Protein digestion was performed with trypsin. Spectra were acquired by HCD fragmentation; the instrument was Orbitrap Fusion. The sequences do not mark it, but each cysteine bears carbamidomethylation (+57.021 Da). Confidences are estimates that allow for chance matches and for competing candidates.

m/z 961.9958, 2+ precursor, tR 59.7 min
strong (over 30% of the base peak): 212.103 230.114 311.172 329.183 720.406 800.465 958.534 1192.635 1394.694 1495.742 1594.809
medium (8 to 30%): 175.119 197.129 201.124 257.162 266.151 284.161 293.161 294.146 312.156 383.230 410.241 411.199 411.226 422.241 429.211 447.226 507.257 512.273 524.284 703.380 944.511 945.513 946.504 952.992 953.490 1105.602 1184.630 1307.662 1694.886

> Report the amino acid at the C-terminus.
Lysine (K).

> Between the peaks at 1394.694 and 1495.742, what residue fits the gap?
A residue mass of 101.048, that of threonine (T), matches the observed gap of 101.048.

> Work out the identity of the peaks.
800.465 [y7] | 958.534 [y9 +GT] | 1105.602 [y10 +F] | 1192.635 [y11 +S] | 1307.662 [y12 +D] | 1394.694 [y13 +S] | 1495.742 [y14 +T] | 1594.809 [y15 +V] | 230.114 [b2 +QT] | 329.183 [b3 +V] | 201.124 [y2-NH3] | 212.103 [b2-H2O] | 311.172 [b3-H2O] | 312.156 [b3-NH3] | 410.241 [b4-H2O] | 411.226 [b4-NH3] | 512.273 [b5-NH3] | 952.992 [p-H2O²⁺] | 953.490 [p-NH3²⁺] | 197.129 [internal-PV]

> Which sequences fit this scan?
QTVVTSDSFGTPVRETAK
Chance of being right: 0.99

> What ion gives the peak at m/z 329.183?
Peak at m/z 329.183, assigned b3: the first 3 residues (QTV), charge 1+.

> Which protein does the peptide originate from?
TonB-dependent receptor plug domain protein (HMPREF0397_0113, D5RA78), residues 30 to 47.

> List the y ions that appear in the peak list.
y7, y9, y10, y11, y12, y13, y14 and y15.

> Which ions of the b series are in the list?
b2 and b3.